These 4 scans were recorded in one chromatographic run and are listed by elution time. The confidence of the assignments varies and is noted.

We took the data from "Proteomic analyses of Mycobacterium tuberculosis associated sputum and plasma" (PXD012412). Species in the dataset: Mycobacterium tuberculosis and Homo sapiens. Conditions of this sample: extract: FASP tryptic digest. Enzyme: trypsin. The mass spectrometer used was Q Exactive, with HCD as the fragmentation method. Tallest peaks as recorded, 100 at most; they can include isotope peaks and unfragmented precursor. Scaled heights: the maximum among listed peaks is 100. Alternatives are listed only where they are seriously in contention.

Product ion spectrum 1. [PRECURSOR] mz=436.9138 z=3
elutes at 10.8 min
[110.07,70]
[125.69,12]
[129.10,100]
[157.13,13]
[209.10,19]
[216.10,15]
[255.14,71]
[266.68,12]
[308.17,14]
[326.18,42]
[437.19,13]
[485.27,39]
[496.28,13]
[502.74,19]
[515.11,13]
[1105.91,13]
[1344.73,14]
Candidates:
  KTSLFLGPSMAR via the M+1 peak, probability 55%
Assigned peaks: y9++ at 496.28

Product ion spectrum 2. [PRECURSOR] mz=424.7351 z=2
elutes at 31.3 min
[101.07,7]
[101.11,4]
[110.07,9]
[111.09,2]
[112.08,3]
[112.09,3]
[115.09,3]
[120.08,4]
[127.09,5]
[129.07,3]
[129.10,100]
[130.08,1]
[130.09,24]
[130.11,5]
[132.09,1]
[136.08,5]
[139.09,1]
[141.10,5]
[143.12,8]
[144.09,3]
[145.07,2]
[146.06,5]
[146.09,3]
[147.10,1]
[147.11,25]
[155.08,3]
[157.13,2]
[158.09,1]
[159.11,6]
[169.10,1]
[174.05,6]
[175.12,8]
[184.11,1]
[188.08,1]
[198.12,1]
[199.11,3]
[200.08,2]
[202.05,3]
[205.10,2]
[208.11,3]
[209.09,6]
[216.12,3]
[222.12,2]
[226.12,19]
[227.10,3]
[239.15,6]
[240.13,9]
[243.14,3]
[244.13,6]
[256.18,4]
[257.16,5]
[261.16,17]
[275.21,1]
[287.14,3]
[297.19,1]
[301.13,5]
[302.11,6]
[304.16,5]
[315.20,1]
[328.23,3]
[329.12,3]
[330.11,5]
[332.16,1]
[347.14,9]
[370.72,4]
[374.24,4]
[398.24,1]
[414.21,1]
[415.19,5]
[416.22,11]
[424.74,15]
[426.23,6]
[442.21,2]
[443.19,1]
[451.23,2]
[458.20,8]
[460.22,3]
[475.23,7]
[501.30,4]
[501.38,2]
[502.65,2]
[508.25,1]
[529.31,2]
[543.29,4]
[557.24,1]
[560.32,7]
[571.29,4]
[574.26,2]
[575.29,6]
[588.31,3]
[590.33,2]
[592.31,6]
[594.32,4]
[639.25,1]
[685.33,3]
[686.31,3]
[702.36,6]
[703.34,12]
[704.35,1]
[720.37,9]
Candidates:
  [+43.0058]-LFQGVNK, probability 35%
Assigned peaks: imm Q at 101.07, imm K at 101.11, imm F at 120.08, a1 at 129.10, y1-NH3 at 130.09, a1 M+1 at 130.11, y1 at 147.11, y2-H2O at 243.14, y2-NH3 at 244.13, y2 at 261.16, b2 at 304.16, b3-H2O at 414.21, b3-NH3 at 415.19, p-NH3++ at 416.22, p++ at 424.74, a5 at 560.32, b5-NH3 at 571.29, b5 at 588.31, b6-NH3 at 685.33, b6 at 702.36

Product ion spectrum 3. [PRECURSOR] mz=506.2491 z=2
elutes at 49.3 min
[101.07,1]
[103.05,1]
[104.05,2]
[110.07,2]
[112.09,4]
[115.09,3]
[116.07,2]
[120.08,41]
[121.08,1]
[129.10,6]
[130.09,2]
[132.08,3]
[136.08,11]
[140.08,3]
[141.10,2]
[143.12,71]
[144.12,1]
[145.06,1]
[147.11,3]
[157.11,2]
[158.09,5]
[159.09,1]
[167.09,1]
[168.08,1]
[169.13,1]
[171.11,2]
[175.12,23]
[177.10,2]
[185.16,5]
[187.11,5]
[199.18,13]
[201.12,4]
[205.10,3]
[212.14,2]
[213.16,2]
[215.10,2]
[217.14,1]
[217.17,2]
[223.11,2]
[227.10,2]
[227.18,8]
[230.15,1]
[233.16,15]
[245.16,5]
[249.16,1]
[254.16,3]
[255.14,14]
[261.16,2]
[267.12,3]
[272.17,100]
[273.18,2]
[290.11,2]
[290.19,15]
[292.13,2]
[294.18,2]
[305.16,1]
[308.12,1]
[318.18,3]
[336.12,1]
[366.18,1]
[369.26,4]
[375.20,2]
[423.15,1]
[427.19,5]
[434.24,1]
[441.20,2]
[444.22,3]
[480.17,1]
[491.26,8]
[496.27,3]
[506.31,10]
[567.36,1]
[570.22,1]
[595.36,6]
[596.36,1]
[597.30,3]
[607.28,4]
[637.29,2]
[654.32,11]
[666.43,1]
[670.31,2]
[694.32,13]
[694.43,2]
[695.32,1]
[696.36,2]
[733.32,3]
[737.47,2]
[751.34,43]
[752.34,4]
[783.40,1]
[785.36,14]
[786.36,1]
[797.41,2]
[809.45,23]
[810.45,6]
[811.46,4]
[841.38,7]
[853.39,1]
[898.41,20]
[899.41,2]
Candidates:
  IFGSYD[+57.0215]PR, probability 75%
Assigned peaks: imm R-NH3 at 112.09, imm F at 120.08, imm F M+1 at 121.08, imm Y at 136.08, internal-GS at 145.06, y1-H2O at 157.11, y1-NH3 at 158.09, y1 at 175.12, internal-FG-CO at 177.10, internal-FG at 205.10, a2 at 233.16, y2-H2O at 254.16, y2-NH3 at 255.14, b2 at 261.16, y2 at 272.17, internal-GSY-H2O at 290.11, a3 at 290.19, internal-FGS at 292.13, internal-GSY at 308.12, b3 at 318.18, internal-YD[+57.0215] at 336.12, internal-SYD[+57.0215] at 423.15, y3-NH3 at 427.19, y3 at 444.22, internal-GSYD[+57.0215] at 480.17, y4 at 607.28, y5 at 694.32, y5 M+1 at 695.32, y6-H2O at 733.32, y6 at 751.34, y6 M+1 at 752.34, y7 at 898.41, y7 M+1 at 899.41

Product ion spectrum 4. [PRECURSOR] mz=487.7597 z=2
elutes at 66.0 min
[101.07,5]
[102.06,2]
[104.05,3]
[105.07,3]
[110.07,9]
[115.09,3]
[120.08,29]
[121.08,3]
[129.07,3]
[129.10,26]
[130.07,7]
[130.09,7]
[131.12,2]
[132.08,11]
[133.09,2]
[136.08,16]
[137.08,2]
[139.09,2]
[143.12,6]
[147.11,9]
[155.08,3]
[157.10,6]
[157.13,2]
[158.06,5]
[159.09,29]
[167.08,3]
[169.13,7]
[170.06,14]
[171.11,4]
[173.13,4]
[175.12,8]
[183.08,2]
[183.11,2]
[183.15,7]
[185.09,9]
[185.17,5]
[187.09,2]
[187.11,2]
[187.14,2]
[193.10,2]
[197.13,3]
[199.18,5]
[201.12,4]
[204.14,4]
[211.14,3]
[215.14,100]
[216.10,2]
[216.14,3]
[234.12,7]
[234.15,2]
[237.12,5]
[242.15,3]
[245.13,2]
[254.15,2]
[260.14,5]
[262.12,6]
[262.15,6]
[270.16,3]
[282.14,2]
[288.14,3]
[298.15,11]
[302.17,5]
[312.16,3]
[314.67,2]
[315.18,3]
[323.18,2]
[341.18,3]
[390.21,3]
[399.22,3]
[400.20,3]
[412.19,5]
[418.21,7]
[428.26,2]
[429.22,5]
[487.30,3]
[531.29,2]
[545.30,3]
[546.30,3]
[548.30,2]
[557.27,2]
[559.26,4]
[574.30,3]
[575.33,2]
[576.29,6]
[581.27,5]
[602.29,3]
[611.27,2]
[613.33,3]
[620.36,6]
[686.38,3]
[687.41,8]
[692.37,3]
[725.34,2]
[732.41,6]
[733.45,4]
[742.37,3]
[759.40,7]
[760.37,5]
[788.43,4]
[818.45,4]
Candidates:
  WKNFPSPV, probability 99%
Formula: C48H67N11O11; Source protein: Hemopexin (HPX, P02790); Protein's organism: Homo sapiens
Assigned peaks: imm F at 120.08, imm F M+1 at 121.08, imm W at 159.09, y2-H2O at 197.13, y2 at 215.14, y2 M+1 at 216.14, internal-PSP at 282.14, b2-NH3 at 298.15, y3 at 302.17, b2 at 315.18, internal-KNF at 390.21, y4 at 399.22, b3-NH3 at 412.19, b3 at 429.22, y5 at 546.30, a4 at 548.30, b4-NH3 at 559.26, b4 at 576.29, b6-H2O at 742.37, b6 at 760.37, y7 at 788.43